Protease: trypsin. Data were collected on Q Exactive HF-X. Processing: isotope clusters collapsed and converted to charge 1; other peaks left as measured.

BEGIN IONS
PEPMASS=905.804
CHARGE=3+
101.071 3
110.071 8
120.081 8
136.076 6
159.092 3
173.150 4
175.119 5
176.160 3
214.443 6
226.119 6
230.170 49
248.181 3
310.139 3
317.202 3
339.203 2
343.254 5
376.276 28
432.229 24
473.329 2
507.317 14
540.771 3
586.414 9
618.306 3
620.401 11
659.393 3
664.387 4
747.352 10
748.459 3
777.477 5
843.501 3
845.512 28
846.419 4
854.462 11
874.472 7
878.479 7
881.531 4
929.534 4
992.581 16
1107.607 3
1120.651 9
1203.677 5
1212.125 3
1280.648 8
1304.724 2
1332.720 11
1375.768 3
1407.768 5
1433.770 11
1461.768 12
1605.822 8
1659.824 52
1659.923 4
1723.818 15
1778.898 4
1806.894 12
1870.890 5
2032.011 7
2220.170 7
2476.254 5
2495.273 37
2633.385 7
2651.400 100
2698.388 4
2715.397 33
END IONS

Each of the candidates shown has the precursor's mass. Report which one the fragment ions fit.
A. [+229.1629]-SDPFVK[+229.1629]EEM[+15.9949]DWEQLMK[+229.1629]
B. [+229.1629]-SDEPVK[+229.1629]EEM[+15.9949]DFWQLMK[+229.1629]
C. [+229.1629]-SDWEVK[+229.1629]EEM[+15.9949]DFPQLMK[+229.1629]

It's C: [+229.1629]-SDWEVK[+229.1629]EEM[+15.9949]DFPQLMK[+229.1629]. How many b and y ions match? 6 for A, 6 for B and 17 for C.

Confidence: almost certain
Assigned peaks:
101.071,Q immonium
120.081,F immonium
159.092,W immonium
230.170,intact tag
317.202,b1
339.203,int PQL
376.276,y1
432.229,b2
507.317,y2
618.306,b3
620.401,y3
747.352,b4
748.459,y4
845.512,y5
846.419,b5
992.581,y6
1107.607,y7
1203.677,b6
1304.724,a7
1332.720,b7
1433.770,a8
1461.768,b8
1659.824,b10-CH4SO
1723.818,b10
1806.894,b11-CH4SO
1870.890,b11
2032.011,b13-CH4SO
2220.170,y14-CH4SO
2715.397,prec